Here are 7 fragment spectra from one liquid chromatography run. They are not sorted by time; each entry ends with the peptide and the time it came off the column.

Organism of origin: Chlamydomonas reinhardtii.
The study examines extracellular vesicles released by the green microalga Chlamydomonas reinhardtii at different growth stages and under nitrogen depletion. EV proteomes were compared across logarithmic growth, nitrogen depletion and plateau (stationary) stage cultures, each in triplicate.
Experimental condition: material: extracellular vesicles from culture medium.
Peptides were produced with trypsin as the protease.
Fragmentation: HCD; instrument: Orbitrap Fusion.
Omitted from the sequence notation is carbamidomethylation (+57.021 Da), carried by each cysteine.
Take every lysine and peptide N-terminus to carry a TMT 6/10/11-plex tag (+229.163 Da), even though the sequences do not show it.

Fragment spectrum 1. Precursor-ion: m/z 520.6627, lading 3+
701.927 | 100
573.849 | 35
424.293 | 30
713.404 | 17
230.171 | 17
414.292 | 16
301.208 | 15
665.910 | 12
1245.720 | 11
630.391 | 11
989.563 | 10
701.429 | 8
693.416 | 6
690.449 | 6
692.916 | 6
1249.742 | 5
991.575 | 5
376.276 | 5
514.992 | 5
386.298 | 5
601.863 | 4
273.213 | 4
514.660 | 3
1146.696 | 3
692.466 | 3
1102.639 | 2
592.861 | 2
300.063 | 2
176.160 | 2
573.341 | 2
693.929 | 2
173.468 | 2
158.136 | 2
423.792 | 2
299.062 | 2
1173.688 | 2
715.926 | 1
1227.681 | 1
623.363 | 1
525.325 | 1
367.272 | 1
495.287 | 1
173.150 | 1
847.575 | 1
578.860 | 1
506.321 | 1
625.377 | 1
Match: ALPSDNKK (confident, 99%)
Peak annotations:
701.927 | 100 <?>
573.849 | 35 <y6++>
424.293 | 30 <y3++>
713.404 | 17 <b5>
230.171 | 17 <tag ion>
414.292 | 16 <b2>
301.208 | 15 <b1>
665.910 | 12 <?>
1245.720 | 11 <?>
630.391 | 11 <y7++>
989.563 | 10 <?>
701.429 | 8 <?>
693.416 | 6 <?>
690.449 | 6 <?>
692.916 | 6 <?>
1249.742 | 5 <?>
991.575 | 5 <?>
376.276 | 5 <y1>
514.992 | 5 <precursor-NH3+++>
386.298 | 5 <a2>
601.863 | 4 <?>
273.213 | 4 <a1>
514.660 | 3 <precursor-H2O+++>
1146.696 | 3 <y6>
692.466 | 3 <?>
1102.639 | 2 <?>
592.861 | 2 <b7++>
300.063 | 2 <?>
176.160 | 2 <?>
573.341 | 2 <?>
693.929 | 2 <?>
173.468 | 2 <?>
158.136 | 2 <?>
423.792 | 2 <?>
299.062 | 2 <?>
1173.688 | 2 <?>
715.926 | 1 <?>
1227.681 | 1 <?>
623.363 | 1 <?>
525.325 | 1 <y5++>
367.272 | 1 <y2++>
495.287 | 1 <?>
173.150 | 1 <?>
847.575 | 1 <y3>
578.860 | 1 <?>
506.321 | 1 <?>
625.377 | 1 <?>
Recorded at 12.2 min

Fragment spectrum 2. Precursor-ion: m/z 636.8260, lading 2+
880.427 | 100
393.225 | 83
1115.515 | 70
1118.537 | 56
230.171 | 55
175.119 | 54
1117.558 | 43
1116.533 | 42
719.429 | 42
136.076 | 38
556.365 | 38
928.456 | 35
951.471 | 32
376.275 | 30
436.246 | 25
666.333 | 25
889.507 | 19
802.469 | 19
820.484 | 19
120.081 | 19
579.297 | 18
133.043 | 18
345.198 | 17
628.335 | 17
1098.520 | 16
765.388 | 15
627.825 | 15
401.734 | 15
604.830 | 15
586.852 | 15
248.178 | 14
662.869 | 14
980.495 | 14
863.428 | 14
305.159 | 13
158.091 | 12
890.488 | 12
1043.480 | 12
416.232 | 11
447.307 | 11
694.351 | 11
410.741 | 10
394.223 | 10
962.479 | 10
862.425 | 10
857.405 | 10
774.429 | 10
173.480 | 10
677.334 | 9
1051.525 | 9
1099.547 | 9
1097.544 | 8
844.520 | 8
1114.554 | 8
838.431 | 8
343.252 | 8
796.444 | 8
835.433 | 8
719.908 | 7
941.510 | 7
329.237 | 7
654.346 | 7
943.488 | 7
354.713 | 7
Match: DAYSVDAFR (confident, 99%)
Peak annotations:
880.427 | 100 <b6>
393.225 | 83 <y3>
1115.515 | 70 <?>
1118.537 | 56 <?>
230.171 | 55 <tag ion>
175.119 | 54 <y1>
1117.558 | 43 <?>
1116.533 | 42 <?>
719.429 | 42 <?>
136.076 | 38 <Y immonium>
556.365 | 38 <?>
928.456 | 35 <y8>
951.471 | 32 <b7>
376.275 | 30 <?>
436.246 | 25 <?>
666.333 | 25 <b4>
889.507 | 19 <?>
802.469 | 19 <?>
820.484 | 19 <?>
120.081 | 19 <F immonium>
579.297 | 18 <b3>
133.043 | 18 <?>
345.198 | 17 <b1>
628.335 | 17 <?>
1098.520 | 16 <b8>
765.388 | 15 <b5>
627.825 | 15 <precursor-H2O++>
401.734 | 15 <?>
604.830 | 15 <?>
586.852 | 15 <?>
248.178 | 14 <?>
662.869 | 14 <?>
980.495 | 14 <?>
863.428 | 14 <?>
305.159 | 13 <y2-NH3>
158.091 | 12 <y1-NH3>
890.488 | 12 <?>
1043.480 | 12 <?>
416.232 | 11 <b2>
447.307 | 11 <?>
694.351 | 11 <y6>
410.741 | 10 <?>
394.223 | 10 <?>
962.479 | 10 <?>
862.425 | 10 <b6-H2O>
857.405 | 10 <y7>
774.429 | 10 <?>
173.480 | 10 <?>
677.334 | 9 <y6-NH3>
1051.525 | 9 <?>
1099.547 | 9 <?>
1097.544 | 8 <?>
844.520 | 8 <?>
1114.554 | 8 <?>
838.431 | 8 <?>
343.252 | 8 <?>
796.444 | 8 <?>
835.433 | 8 <?>
719.908 | 7 <?>
941.510 | 7 <?>
329.237 | 7 <?>
654.346 | 7 <?>
943.488 | 7 <?>
354.713 | 7 <?>
Recorded at 17.9 min

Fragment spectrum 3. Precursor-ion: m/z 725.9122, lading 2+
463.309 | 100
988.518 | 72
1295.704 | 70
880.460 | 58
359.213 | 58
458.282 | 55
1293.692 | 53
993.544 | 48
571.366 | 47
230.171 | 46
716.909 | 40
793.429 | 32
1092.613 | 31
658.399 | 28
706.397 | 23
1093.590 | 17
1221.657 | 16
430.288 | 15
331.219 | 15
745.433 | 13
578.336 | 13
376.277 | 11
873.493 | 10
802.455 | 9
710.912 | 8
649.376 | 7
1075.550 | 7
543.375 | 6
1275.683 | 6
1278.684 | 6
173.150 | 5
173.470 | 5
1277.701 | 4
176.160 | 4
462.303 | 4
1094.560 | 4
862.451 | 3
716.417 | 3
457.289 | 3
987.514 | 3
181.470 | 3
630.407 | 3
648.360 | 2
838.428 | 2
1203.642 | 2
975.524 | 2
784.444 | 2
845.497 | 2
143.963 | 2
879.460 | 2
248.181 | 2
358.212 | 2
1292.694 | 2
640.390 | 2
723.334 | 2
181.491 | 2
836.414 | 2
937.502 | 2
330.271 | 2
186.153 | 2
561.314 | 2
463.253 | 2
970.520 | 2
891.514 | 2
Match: EVLSSGADSK (confident, 99%)
Peak annotations:
463.309 | 100 <y2>
988.518 | 72 <b8>
1295.704 | 70 <?>
880.460 | 58 <y7>
359.213 | 58 <b1>
458.282 | 55 <b2>
1293.692 | 53 <?>
993.544 | 48 <y8>
571.366 | 47 <b3>
230.171 | 46 <tag ion>
716.909 | 40 <precursor-H2O++>
793.429 | 32 <y6>
1092.613 | 31 <y9>
658.399 | 28 <b4>
706.397 | 23 <y5>
1093.590 | 17 <?>
1221.657 | 16 <?>
430.288 | 15 <a2>
331.219 | 15 <a1>
745.433 | 13 <b5>
578.336 | 13 <y3>
376.277 | 11 <y1>
873.493 | 10 <b7>
802.455 | 9 <b6>
710.912 | 8 <?>
649.376 | 7 <y4>
1075.550 | 7 <b9>
543.375 | 6 <a3>
1275.683 | 6 <?>
1278.684 | 6 <?>
173.150 | 5 <?>
173.470 | 5 <?>
1277.701 | 4 <?>
176.160 | 4 <?>
462.303 | 4 <?>
1094.560 | 4 <?>
862.451 | 3 <y7-H2O>
716.417 | 3 <?>
457.289 | 3 <?>
987.514 | 3 <?>
181.470 | 3 <?>
630.407 | 3 <a4>
648.360 | 2 <?>
838.428 | 2 <?>
1203.642 | 2 <?>
975.524 | 2 <?>
784.444 | 2 <b6-H2O>
845.497 | 2 <a7>
143.963 | 2 <?>
879.460 | 2 <?>
248.181 | 2 <?>
358.212 | 2 <?>
1292.694 | 2 <?>
640.390 | 2 <b4-H2O>
723.334 | 2 <?>
181.491 | 2 <?>
836.414 | 2 <?>
937.502 | 2 <?>
330.271 | 2 <?>
186.153 | 2 <?>
561.314 | 2 <y3-NH3>
463.253 | 2 <?>
970.520 | 2 <?>
891.514 | 2 <?>
Recorded at 12.9 min

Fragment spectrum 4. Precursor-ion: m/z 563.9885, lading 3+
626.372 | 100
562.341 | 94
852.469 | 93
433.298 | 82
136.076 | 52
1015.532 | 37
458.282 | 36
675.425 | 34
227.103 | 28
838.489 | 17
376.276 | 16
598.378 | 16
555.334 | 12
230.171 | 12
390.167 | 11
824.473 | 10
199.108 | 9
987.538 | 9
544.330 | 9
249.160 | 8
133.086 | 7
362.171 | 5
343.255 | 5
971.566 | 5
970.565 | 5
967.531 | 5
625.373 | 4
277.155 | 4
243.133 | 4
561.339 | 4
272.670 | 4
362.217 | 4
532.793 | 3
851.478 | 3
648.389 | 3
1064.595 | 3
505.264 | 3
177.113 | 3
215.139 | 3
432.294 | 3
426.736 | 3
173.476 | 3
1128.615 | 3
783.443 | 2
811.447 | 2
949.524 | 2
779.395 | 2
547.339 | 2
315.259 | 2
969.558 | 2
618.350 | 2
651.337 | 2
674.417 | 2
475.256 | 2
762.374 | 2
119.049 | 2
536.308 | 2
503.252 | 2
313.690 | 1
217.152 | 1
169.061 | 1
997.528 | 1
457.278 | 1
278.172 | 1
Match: LDPAPEYLEGK (confident, 99%)
Peak annotations:
626.372 | 100 <b4>
562.341 | 94 <y3>
852.469 | 93 <b6>
433.298 | 82 <y2>
136.076 | 52 <Y immonium>
1015.532 | 37 <b7>
458.282 | 36 <b2>
675.425 | 34 <y4>
227.103 | 28 <internal-PE>
838.489 | 17 <y5>
376.276 | 16 <y1>
598.378 | 16 <a4>
555.334 | 12 <b3>
230.171 | 12 <tag ion>
390.167 | 11 <internal-PEY>
824.473 | 10 <a6>
199.108 | 9 <internal-PE-CO>
987.538 | 9 <a7>
544.330 | 9 <y3-H2O>
249.160 | 8 <internal-YL-CO>
133.086 | 7 <?>
362.171 | 5 <?>
343.255 | 5 <b1>
971.566 | 5 <?>
970.565 | 5 <?>
967.531 | 5 <y6>
625.373 | 4 <?>
277.155 | 4 <internal-YL>
243.133 | 4 <internal-LE>
561.339 | 4 <?>
272.670 | 4 <y3-H2O++>
362.217 | 4 <?>
532.793 | 3 <y7++>
851.478 | 3 <?>
648.389 | 3 <?>
1064.595 | 3 <?>
505.264 | 3 <?>
177.113 | 3 <?>
215.139 | 3 <internal-LE-CO>
432.294 | 3 <?>
426.736 | 3 <?>
173.476 | 3 <?>
1128.615 | 3 <b8>
783.443 | 2 <?>
811.447 | 2 <?>
949.524 | 2 <y6-H2O>
779.395 | 2 <?>
547.339 | 2 <?>
315.259 | 2 <a1>
969.558 | 2 <?>
618.350 | 2 <?>
651.337 | 2 <?>
674.417 | 2 <?>
475.256 | 2 <?>
762.374 | 2 <?>
119.049 | 2 <?>
536.308 | 2 <?>
503.252 | 2 <internal-PEYL>
313.690 | 1 <?>
217.152 | 1 <y2++>
169.061 | 1 <?>
997.528 | 1 <b7-H2O>
457.278 | 1 <?>
278.172 | 1 <?>
Recorded at 25.1 min

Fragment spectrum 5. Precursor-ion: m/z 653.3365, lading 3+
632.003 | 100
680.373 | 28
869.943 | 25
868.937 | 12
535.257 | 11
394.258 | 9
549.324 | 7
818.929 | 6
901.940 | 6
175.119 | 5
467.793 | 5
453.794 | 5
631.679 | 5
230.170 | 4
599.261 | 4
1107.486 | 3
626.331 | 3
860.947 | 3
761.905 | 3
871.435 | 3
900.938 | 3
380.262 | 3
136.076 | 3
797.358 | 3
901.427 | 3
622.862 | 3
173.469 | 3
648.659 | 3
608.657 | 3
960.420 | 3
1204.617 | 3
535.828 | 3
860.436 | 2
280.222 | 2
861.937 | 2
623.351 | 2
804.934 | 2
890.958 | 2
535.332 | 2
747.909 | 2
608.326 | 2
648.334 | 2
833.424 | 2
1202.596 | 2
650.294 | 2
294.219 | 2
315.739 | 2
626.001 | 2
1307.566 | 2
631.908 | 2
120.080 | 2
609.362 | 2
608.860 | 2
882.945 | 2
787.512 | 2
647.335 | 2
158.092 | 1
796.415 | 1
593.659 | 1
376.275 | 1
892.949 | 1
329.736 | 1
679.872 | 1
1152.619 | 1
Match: KAEFYFDYNM(ox)R (confident, 99%)
Peak annotations:
632.003 | 100 <precursor-CH4SO+++>
680.373 | 28 <b7++>
869.943 | 25 <?>
868.937 | 12 <?>
535.257 | 11 <?>
394.258 | 9 <b3++>
549.324 | 7 <b5++>
818.929 | 6 <b9++>
901.940 | 6 <?>
175.119 | 5 <y1>
467.793 | 5 <b4++>
453.794 | 5 <?>
631.679 | 5 <?>
230.170 | 4 <tag ion>
599.261 | 4 <y4>
1107.486 | 3 <y8-CH4SO>
626.331 | 3 <?>
860.947 | 3 <?>
761.905 | 3 <b8++>
871.435 | 3 <?>
900.938 | 3 <?>
380.262 | 3 <?>
136.076 | 3 <Y immonium>
797.358 | 3 <y6-CH4SO>
901.427 | 3 <?>
622.862 | 3 <b6++>
173.469 | 3 <?>
648.659 | 3 <?>
608.657 | 3 <?>
960.420 | 3 <y7-CH4SO>
1204.617 | 3 <?>
535.828 | 3 <?>
860.436 | 2 <?>
280.222 | 2 <?>
861.937 | 2 <?>
623.351 | 2 <?>
804.934 | 2 <?>
890.958 | 2 <?>
535.332 | 2 <?>
747.909 | 2 <?>
608.326 | 2 <?>
648.334 | 2 <?>
833.424 | 2 <?>
1202.596 | 2 <?>
650.294 | 2 <y5-CH4SO>
294.219 | 2 <b1++>
315.739 | 2 <?>
626.001 | 2 <?>
1307.566 | 2 <y10-CH4SO>
631.908 | 2 <?>
120.080 | 2 <F immonium>
609.362 | 2 <?>
608.860 | 2 <?>
882.945 | 2 <?>
787.512 | 2 <b3>
647.335 | 2 <precursor-H2O+++>
158.092 | 1 <y1-NH3>
796.415 | 1 <?>
593.659 | 1 <?>
376.275 | 1 <?>
892.949 | 1 <?>
329.736 | 1 <b2++>
679.872 | 1 <?>
1152.619 | 1 <?>
Recorded at 22.5 min

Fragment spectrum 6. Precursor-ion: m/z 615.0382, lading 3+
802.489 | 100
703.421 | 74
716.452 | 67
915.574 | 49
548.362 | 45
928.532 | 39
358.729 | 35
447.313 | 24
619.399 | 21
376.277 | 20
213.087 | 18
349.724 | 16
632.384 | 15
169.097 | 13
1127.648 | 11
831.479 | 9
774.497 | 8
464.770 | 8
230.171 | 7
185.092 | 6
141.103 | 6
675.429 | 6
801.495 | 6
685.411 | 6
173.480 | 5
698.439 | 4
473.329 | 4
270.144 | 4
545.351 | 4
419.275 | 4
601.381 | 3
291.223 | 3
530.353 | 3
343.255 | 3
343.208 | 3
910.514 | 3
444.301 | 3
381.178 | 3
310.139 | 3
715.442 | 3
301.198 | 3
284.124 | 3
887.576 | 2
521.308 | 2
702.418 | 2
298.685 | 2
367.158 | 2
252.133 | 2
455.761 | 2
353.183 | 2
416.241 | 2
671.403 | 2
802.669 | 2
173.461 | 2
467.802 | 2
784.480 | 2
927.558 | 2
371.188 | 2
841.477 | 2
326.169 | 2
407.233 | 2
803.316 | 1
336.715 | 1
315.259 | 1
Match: LTTSAVLPDPATAK (confident, 99%)
Peak annotations:
802.489 | 100 <b6>
703.421 | 74 <b5>
716.452 | 67 <y5>
915.574 | 49 <b7>
548.362 | 45 <y3>
928.532 | 39 <y7>
358.729 | 35 <y5++>
447.313 | 24 <y2>
619.399 | 21 <y4>
376.277 | 20 <y1>
213.087 | 18 <internal-PD>
349.724 | 16 <y5-H2O++>
632.384 | 15 <b4>
169.097 | 13 <internal-PA>
1127.648 | 11 <b9>
831.479 | 9 <y6>
774.497 | 8 <a6>
464.770 | 8 <y7++>
230.171 | 7 <tag ion>
185.092 | 6 <internal-PD-CO>
141.103 | 6 <internal-PA-CO>
675.429 | 6 <a5>
801.495 | 6 <?>
685.411 | 6 <b5-H2O>
173.480 | 5 <?>
698.439 | 4 <y5-H2O>
473.329 | 4 <?>
270.144 | 4 <internal-PAT>
545.351 | 4 <b3>
419.275 | 4 <?>
601.381 | 3 <?>
291.223 | 3 <?>
530.353 | 3 <y3-H2O>
343.255 | 3 <b1>
343.208 | 3 <?>
910.514 | 3 <y7-H2O>
444.301 | 3 <b2>
381.178 | 3 <internal-PDPA>
310.139 | 3 <internal-PDP>
715.442 | 3 <?>
301.198 | 3 <y4-H2O++>
284.124 | 3 <internal-DPA>
887.576 | 2 <a7>
521.308 | 2 <y8++>
702.418 | 2 <?>
298.685 | 2 <?>
367.158 | 2 <?>
252.133 | 2 <internal-PAT-H2O>
455.761 | 2 <y7-H2O++>
353.183 | 2 <?>
416.241 | 2 <y6++>
671.403 | 2 <?>
802.669 | 2 <?>
173.461 | 2 <?>
467.802 | 2 <?>
784.480 | 2 <b6-H2O>
927.558 | 2 <?>
371.188 | 2 <?>
841.477 | 2 <?>
326.169 | 2 <internal-LPD>
407.233 | 2 <y6-H2O++>
803.316 | 1 <?>
336.715 | 1 <?>
315.259 | 1 <a1>
Recorded at 25.7 min

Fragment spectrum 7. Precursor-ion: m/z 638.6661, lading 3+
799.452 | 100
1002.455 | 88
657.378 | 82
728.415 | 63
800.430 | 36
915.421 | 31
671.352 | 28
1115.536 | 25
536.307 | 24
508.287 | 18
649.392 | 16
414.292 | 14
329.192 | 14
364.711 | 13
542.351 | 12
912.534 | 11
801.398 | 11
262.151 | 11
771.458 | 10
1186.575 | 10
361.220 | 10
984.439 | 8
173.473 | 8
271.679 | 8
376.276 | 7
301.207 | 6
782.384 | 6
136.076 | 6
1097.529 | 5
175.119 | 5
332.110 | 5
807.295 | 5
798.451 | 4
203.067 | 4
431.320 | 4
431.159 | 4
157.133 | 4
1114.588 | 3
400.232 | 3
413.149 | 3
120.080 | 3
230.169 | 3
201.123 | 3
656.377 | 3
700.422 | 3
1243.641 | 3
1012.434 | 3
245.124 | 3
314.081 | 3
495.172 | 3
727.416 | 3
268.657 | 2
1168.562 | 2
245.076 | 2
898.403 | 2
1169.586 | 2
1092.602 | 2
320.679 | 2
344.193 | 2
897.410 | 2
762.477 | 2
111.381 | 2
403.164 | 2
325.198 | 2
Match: ALQDAALSDEYFVSR (confident, 99%)
Peak annotations:
799.452 | 100 <b6>
1002.455 | 88 <y8>
657.378 | 82 <b4>
728.415 | 63 <b5>
800.430 | 36 <?>
915.421 | 31 <y7>
671.352 | 28 <y5>
1115.536 | 25 <y9>
536.307 | 24 <?>
508.287 | 18 <y4>
649.392 | 16 <?>
414.292 | 14 <b2>
329.192 | 14 <?>
364.711 | 13 <?>
542.351 | 12 <b3>
912.534 | 11 <b7>
801.398 | 11 <?>
262.151 | 11 <y2>
771.458 | 10 <a6>
1186.575 | 10 <y10>
361.220 | 10 <y3>
984.439 | 8 <y8-H2O>
173.473 | 8 <?>
271.679 | 8 <?>
376.276 | 7 <?>
301.207 | 6 <b1>
782.384 | 6 <y6-H2O>
136.076 | 6 <Y immonium>
1097.529 | 5 <y9-H2O>
175.119 | 5 <y1>
332.110 | 5 <internal-SDE>
807.295 | 5 <?>
798.451 | 4 <?>
203.067 | 4 <internal-SD>
431.320 | 4 <?>
431.159 | 4 <?>
157.133 | 4 <?>
1114.588 | 3 <b9>
400.232 | 3 <?>
413.149 | 3 <?>
120.080 | 3 <F immonium>
230.169 | 3 <tag ion>
201.123 | 3 <internal-LS>
656.377 | 3 <?>
700.422 | 3 <a5>
1243.641 | 3 <b10>
1012.434 | 3 <?>
245.124 | 3 <y2-NH3>
314.081 | 3 <?>
495.172 | 3 <internal-SDEY>
727.416 | 3 <?>
268.657 | 2 <?>
1168.562 | 2 <y10-H2O>
245.076 | 2 <internal-DE>
898.403 | 2 <y7-NH3>
1169.586 | 2 <?>
1092.602 | 2 <?>
320.679 | 2 <?>
344.193 | 2 <y3-NH3>
897.410 | 2 <y7-H2O>
762.477 | 2 <?>
111.381 | 2 <?>
403.164 | 2 <?>
325.198 | 2 <?>
Recorded at 27.0 min